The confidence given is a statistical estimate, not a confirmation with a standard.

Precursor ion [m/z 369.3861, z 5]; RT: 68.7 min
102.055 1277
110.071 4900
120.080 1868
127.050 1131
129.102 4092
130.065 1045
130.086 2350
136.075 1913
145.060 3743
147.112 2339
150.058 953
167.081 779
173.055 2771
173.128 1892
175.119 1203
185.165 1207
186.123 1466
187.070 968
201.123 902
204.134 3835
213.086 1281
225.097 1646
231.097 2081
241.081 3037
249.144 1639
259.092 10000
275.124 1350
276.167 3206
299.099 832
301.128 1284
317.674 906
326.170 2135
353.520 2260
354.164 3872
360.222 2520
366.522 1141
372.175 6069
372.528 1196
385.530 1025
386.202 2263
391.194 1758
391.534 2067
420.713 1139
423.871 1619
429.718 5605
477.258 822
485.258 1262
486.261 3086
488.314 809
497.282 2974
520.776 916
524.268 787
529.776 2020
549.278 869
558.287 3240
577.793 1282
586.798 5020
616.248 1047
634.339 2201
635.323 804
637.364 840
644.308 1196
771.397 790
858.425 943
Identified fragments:
m/z 147.112: y1
m/z 204.134: y2
m/z 360.222: y4
m/z 497.282: y5
m/z 249.144: y5++
m/z 634.339: y6
m/z 317.674: y6++
m/z 771.397: y7
m/z 386.202: y7++
m/z 858.425: y8
m/z 429.718: y8++
m/z 486.261: y9++
m/z 529.776: y10++
m/z 353.520: y10+++
m/z 558.287: y11++
m/z 372.528: y11+++
m/z 586.798: y12++
m/z 391.534: y12+++
m/z 644.308: y13++
m/z 259.092: b2
m/z 372.175: b3
m/z 485.258: b4
m/z 129.102: y1-H2O
m/z 130.086: y1-NH3
m/z 186.123: y2-H2O
m/z 420.713: y8-H2O++
m/z 477.258: y9-H2O++
m/z 520.776: y10-H2O++
m/z 549.278: y11-H2O++
m/z 577.793: y12-H2O++
m/z 241.081: b2-H2O
m/z 354.164: b3-H2O
m/z 102.055: a1
m/z 231.097: a2
m/z 127.050: internal-GS-H2O
m/z 145.060: internal-GS
m/z 173.055: internal-N[Deamidated]G
m/z 173.128: internal-SL-CO
m/z 187.070: internal-AN[Deamidated]
m/z 201.123: internal-SL
m/z 225.097: internal-SH
m/z 275.124: internal-HH
m/z 110.071: immonium H
Peptide: EEILAN[Deamidated]GGSLSHHHGVGK
P(correct): 99%
Elemental formula: C78H123N25O27
Precursor error: -4.3 ppm
Matched intensity: 79%
Organism: Homo sapiens
Observed mass: 1841.894 Da
Stretches of unproven order: G15-V16

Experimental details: The analysed material came from Homo sapiens. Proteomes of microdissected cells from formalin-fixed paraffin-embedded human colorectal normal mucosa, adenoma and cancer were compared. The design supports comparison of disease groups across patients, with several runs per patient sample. Experimental condition: material: colorectal tissue, microdissected cells (FFPE); clinical group: cancer. Protease: trypsin. Dissociation method: HCD.